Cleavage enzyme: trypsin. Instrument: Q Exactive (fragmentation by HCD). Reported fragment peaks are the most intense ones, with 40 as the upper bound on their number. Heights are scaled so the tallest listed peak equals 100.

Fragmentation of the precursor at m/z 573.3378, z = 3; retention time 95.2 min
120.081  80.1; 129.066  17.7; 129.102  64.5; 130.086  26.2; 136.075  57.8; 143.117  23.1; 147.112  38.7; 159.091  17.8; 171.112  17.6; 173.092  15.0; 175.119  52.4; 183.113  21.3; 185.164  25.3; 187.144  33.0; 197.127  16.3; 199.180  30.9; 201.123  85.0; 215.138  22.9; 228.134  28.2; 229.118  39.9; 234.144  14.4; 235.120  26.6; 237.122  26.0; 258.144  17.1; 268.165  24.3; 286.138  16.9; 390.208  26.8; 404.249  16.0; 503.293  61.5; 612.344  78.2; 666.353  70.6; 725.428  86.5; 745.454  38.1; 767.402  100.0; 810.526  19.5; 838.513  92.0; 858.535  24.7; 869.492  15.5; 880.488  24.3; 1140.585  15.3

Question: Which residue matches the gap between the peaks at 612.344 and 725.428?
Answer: A residue mass of 113.084, that of leucine or isoleucine (L/I), matches the observed gap of 113.084.

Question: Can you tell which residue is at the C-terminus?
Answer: R, that is, arginine.

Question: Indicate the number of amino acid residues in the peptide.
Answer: 14 residues.

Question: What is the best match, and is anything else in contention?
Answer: INRLDLLITYLNTR, 99%

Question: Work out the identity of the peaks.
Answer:
y6 767.40
b7 838.51
b6 725.43
int LD-28 201.12
b5 612.34
y5 666.35
y4 503.29
Y immonium 136.08
y1 175.12
int LD 229.12
int IT-28 187.14
b2 228.13
y3 390.21
y7 880.49
int IT 215.14
int IT-18 197.13

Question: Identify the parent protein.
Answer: Caspase-8 (CASP8, Q14790), residues 69 to 82.

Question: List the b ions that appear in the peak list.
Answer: b2, b5, b6 and b7.

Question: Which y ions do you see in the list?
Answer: y1, y3, y4, y5, y6 and y7.

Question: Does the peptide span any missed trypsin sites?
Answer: Yes, 1: after R3.